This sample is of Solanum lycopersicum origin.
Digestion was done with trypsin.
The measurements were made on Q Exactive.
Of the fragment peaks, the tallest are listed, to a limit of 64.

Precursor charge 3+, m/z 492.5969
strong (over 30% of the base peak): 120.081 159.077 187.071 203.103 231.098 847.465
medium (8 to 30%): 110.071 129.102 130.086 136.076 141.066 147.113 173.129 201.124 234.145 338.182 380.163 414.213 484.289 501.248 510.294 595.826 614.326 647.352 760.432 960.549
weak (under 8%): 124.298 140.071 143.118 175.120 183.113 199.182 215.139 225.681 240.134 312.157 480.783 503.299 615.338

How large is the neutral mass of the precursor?
The calculation (m/z − 1.00728) × 3 returns 1474.769 Da.

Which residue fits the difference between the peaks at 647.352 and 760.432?
Gap 113.080: leucine or isoleucine (L/I), residue mass 113.084.

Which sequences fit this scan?
* DAVTELSLHYLSK (confident)

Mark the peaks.
110.071: Imm-H
129.102: y1-H2O
130.086: y1-NH3
136.076: Imm-Y
147.113: y1
159.077: a2
173.129: VT-CO internal
183.113: VT-H2O internal
187.071: b2
201.124: VT internal
203.103: TE-CO internal
231.098: TE internal
234.145: y2
338.182: SLH internal
414.213: LHY internal
480.783: y8++
501.248: SLHY internal
510.294: y4
595.826: y10++
647.352: y5
760.432: y6
847.465: y7
960.549: y8

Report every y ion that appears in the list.
y1, y2, y4, y5, y6, y7, y8 and y10.